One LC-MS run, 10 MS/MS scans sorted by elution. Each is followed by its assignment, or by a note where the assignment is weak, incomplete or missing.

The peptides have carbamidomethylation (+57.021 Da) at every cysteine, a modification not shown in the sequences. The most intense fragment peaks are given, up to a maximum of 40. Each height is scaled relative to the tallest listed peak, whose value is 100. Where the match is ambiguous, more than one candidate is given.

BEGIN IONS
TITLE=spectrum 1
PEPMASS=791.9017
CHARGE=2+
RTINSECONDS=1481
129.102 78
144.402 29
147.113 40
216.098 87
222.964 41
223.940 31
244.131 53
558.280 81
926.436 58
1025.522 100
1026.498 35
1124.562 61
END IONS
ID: SQDKVVTKEEYEK - 90%
Chemical formula: C68H111N17O26 | Explained intensity: 73% | Backbone bonds with an ion: 5 of 12 | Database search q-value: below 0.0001 | Observed mass: 1581.789 Da
Assigned peaks: 147.113 y1; 926.436 y7; 1025.522 y8; 1124.562 y9; 216.098 b2; 558.280 b5; 129.102 y1-H2O

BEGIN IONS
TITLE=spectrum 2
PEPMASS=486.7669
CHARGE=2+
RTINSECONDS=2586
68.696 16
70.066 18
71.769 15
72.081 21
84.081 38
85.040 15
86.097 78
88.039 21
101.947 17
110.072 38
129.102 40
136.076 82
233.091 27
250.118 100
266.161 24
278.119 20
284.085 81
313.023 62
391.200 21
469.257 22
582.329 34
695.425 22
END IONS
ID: NYLLNAHK - 90%
Chemical formula: C44H69N13O12 | Explained intensity: 57% | Backbone bonds with an ion: 3 of 7 | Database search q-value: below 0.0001 | Observed mass: 971.519 Da
Assigned peaks: 469.257 y4; 695.425 y6; 278.119 b2; 391.200 b3; 129.102 y1-H2O; 250.118 a2; 84.081 K-NH3 immonium; 86.097 L/I immonium; 110.072 H immonium; 136.076 Y immonium

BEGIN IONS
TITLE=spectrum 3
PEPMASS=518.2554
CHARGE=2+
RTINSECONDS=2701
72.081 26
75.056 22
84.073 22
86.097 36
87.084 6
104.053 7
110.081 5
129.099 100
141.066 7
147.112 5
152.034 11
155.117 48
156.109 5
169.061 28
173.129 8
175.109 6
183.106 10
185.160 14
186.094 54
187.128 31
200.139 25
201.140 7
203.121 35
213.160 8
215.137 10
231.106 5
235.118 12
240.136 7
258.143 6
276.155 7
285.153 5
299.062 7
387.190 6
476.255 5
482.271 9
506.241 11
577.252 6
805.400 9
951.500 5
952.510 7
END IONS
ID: VMGEITEEK - 99%
Chemical formula: C43H74N10O17S | Explained intensity: 23% | Backbone bonds with an ion: 4 of 8 | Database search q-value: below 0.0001 | Observed mass: 1034.496 Da
Assigned peaks: 147.112 y1; 276.155 y2; 506.241 y4; 805.400 y7; 258.143 y2-H2O; 387.190 y3-H2O; 203.121 a2; 72.081 V immonium; 86.097 L/I immonium; 104.053 M immonium

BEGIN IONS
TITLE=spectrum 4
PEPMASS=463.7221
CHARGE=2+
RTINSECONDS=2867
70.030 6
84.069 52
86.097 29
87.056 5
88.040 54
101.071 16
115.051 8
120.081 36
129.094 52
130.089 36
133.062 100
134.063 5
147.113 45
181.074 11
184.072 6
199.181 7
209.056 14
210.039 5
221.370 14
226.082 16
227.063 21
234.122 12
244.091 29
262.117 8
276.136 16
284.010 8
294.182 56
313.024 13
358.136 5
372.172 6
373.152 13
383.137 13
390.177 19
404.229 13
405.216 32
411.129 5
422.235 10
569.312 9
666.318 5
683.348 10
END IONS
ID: DQNFQFK - 99%
Chemical formula: C42H59N11O13 | Explained intensity: 55% | Backbone bonds with an ion: 5 of 6 | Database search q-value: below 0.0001 | Observed mass: 925.430 Da
Assigned peaks: 147.113 y1; 294.182 y2; 422.235 y3; 569.312 y4; 683.348 y5; 244.091 b2; 358.136 b3; 130.089 y1-NH3; 404.229 y3-H2O; 405.216 y3-NH3; 666.318 y5-NH3; 226.082 b2-H2O; 227.063 b2-NH3; 88.040 a1; 234.122 int(NF-CO); 262.117 int(NF); 276.136 int(FQ); 390.177 int(QNF); 87.056 N immonium; 101.071 Q immonium; 120.081 F immonium

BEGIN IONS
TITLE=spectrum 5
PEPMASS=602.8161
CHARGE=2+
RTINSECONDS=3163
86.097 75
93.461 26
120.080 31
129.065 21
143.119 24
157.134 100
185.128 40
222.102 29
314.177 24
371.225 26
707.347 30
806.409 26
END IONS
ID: AIDVVIM[Oxidation]GNEK - 90%
Chemical formula: C51H89N13O18S | Explained intensity: 60% | Backbone bonds with an ion: 3 of 10 | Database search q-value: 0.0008 | Observed mass: 1203.618 Da
Assigned peaks: 707.347 y6; 806.409 y7; 185.128 b2; 157.134 a2; 86.097 L/I immonium

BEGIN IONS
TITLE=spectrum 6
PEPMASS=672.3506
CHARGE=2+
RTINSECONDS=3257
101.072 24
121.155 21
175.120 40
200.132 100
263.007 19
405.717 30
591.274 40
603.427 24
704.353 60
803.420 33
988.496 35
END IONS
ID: NLQNAVIATEDR - 90%
Chemical formula: C55H94N18O21 | Explained intensity: 49% | Backbone bonds with an ion: 5 of 11 | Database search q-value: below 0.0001 | Observed mass: 1342.687 Da
Assigned peaks: 175.120 y1; 591.274 y5; 704.353 y6; 803.420 y7; 988.496 y9

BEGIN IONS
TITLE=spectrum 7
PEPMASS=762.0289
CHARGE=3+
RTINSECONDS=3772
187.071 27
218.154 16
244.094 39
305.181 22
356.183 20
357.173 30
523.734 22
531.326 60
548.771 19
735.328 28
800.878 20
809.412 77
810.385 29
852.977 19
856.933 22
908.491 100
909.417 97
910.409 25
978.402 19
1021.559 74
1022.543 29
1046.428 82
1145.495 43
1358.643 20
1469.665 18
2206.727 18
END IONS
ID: AAGENEIIQNVVHGSDSEESAK - 90%
Chemical formula: C93H150N28O39 | Explained intensity: 36% | Backbone bonds with an ion: 6 of 21 | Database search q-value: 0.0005 | Observed mass: 2283.065 Da
Assigned peaks: 218.154 y2; 305.181 y3; 1046.428 y10; 1145.495 y11; 1358.643 y13; 856.933 y16++; 1469.665 y14-NH3; 735.328 y14-NH3++; 909.417 b9-NH3

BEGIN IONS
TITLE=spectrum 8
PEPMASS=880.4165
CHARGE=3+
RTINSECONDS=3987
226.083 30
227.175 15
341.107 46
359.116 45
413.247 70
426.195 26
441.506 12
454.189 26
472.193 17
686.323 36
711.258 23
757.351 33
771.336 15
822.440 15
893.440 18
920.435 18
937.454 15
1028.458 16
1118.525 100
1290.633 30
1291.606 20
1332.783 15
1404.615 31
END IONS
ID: ENDLLLITADHGNDPTYAGTDHTR - 90%
Chemical formula: C111H171N33O42 | Explained intensity: 59% | Backbone bonds with an ion: 7 of 23 | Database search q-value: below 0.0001 | Observed mass: 2638.228 Da
Assigned peaks: 686.323 y6; 757.351 y7; 920.435 y8; 1118.525 y10; 1404.615 y13; 771.336 y14++; 359.116 b3; 226.083 b2-H2O; 341.107 b3-H2O; 454.189 b4-H2O; 227.175 int(LL)

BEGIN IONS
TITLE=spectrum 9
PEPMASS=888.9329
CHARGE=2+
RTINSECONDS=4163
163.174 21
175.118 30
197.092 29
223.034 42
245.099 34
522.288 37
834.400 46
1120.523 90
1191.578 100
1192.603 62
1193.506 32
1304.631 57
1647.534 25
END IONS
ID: M[Oxidation]PDLLAGQTPNVFSDR - 90%
Chemical formula: C76H121N21O26S | Explained intensity: 56% | Backbone bonds with an ion: 5 of 15 | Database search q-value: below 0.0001 | Observed mass: 1775.851 Da
Assigned peaks: 175.118 y1; 834.400 y7; 1120.523 y10; 1191.578 y11; 245.099 b2; 522.288 b5-CH4SO

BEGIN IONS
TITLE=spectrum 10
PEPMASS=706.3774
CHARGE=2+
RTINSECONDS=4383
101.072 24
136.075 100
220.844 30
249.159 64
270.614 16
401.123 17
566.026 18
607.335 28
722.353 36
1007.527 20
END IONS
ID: LYQTAIDFAELK - 60%
Observed mass: 1410.740 Da
Assigned peaks: 607.335 y5; 1007.527 y9; 249.159 a2; 101.072 Q immonium; 136.075 Y immonium

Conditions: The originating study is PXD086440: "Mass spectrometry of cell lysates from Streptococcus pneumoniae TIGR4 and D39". The study's record names Streptococcus pneumoniae TIGR4 and Streptococcus pneumoniae D39. Proteolysis: trypsin. Instrument = Q Exactive HF.